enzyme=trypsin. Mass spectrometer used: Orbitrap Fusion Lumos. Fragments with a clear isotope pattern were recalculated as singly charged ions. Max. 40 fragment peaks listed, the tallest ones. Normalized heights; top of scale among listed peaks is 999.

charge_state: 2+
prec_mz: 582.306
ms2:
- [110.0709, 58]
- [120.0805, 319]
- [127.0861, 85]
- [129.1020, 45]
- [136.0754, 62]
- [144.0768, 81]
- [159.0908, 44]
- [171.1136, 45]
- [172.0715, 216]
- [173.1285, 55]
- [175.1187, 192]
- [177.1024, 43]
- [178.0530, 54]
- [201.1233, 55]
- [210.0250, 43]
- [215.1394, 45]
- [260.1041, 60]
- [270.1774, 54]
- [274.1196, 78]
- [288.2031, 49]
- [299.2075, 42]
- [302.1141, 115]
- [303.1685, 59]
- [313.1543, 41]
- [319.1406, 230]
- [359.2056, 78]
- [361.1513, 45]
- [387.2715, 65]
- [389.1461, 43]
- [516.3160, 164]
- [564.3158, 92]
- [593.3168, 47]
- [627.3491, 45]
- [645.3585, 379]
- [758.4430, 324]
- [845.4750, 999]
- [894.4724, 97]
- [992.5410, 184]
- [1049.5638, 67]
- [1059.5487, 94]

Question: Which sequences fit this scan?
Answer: {"NGFSLEEVLR": "99%"}

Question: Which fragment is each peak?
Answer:
175.1187: y1 +R
288.2031: y2 +L
387.2715: y3 +V
516.3160: y4 +E
645.3585: y5 +E
758.4430: y6 +L
845.4750: y7 +S
992.5410: y8 +F
1049.5638: y9 +G
172.0715: b2 +NG
319.1406: b3 +F
627.3491: y5-H2O
302.1141: b3-NH3
389.1461: b4-NH3
144.0768: a2
173.1285: internal-SL-CO
201.1233: internal-SL
120.0805: imm F

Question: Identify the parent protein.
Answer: CCAAT/enhancer-binding protein zeta (Cebpz, P53569), residues 38 to 47.

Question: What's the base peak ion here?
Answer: Assignment for m/z 845.4750: y7, i.e. the last 7 residues (SLEEVLR), charge 1+.

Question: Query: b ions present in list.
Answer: b2 and b3.

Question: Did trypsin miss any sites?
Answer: Zero missed sites.